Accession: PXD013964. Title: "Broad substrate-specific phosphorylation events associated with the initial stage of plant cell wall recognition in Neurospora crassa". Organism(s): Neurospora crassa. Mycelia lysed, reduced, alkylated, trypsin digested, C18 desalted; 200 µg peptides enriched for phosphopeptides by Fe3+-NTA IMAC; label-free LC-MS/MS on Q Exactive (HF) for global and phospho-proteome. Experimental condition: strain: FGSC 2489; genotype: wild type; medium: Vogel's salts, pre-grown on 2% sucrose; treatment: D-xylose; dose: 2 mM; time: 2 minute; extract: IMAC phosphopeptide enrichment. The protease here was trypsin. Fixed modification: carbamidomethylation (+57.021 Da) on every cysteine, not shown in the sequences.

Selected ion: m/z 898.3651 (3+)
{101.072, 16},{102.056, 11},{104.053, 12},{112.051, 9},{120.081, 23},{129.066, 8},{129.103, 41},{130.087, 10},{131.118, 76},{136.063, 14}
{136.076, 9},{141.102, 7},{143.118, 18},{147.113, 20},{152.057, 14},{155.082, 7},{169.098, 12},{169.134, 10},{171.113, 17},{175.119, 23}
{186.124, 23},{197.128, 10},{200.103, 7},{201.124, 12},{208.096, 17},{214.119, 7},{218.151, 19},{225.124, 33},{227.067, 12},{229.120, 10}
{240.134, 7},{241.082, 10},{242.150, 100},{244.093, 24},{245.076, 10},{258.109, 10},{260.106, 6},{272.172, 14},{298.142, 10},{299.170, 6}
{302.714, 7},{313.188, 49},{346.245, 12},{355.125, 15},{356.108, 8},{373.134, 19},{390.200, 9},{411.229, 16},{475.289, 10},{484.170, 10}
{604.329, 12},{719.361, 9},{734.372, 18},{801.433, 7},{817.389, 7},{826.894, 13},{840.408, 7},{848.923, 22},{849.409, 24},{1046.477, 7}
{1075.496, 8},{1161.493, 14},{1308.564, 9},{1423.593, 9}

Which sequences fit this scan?
LQAVEDQEMQDFDS[+79.9663]EEDEEKAK, probability 0.99

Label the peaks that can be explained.
immonium Q	101.072
immonium E	102.056
immonium M	104.053
immonium F	120.081
y1-H2O	129.103
y1-NH3	130.087
y1	147.113
y2-NH3	201.124
y2	218.151
b2-NH3	225.124
b2	242.150
internal QAV	299.170
b3	313.188
y3	346.245
internal EDQ-H2O	355.125
internal EDQ	373.134
y4	475.289
y5	604.329
y6	719.361
y9-H3PO4	1046.477
y10-H3PO4	1161.493
y11-H3PO4	1308.564
y12-H3PO4	1423.593